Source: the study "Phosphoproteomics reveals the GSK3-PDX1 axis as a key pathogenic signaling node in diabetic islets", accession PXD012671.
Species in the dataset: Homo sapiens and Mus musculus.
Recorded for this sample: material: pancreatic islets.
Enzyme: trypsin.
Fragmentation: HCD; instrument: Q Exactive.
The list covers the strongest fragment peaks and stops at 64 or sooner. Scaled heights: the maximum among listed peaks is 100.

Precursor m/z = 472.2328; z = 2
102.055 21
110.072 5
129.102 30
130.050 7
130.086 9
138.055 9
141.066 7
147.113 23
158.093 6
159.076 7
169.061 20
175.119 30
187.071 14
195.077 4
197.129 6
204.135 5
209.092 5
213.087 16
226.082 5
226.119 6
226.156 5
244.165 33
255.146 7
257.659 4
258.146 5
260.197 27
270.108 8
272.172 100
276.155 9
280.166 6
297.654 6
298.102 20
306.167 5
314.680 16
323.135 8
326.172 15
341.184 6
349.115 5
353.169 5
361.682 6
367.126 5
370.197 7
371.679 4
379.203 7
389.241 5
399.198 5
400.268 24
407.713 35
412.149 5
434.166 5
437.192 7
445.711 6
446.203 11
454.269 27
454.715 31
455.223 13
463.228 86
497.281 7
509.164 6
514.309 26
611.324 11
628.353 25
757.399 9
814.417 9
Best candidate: EGENNKPR
Estimated probability: 0.99
Theoretical neutral mass: 942.4519 Da; Error: -0.9 ppm; Share of listed intensity explained: 56%; Backbone bonds with an ion: 7 of 7; Measured neutral mass: 942.451 Da; Order not fixed by the main ion series: none
Peak identities: 175.119 y1; 272.172 y2; 400.268 y3; 514.309 y4; 257.659 y4^2+; 628.353 y5; 314.680 y5^2+; 757.399 y6; 379.203 y6^2+; 814.417 y7; 407.713 y7^2+; 187.071 b2; 158.093 y1-NH3; 255.146 y2-NH3; 497.281 y4-NH3; 611.324 y5-NH3; 306.167 y5-NH3^2+; 370.197 y6-H2O^2+; 399.198 y7-NH3^2+; 169.061 b2-H2O; 298.102 b3-H2O; 412.149 b4-H2O; 102.055 a1; 159.076 a2; 463.228 prec-H2O^2+; 226.156 KP internal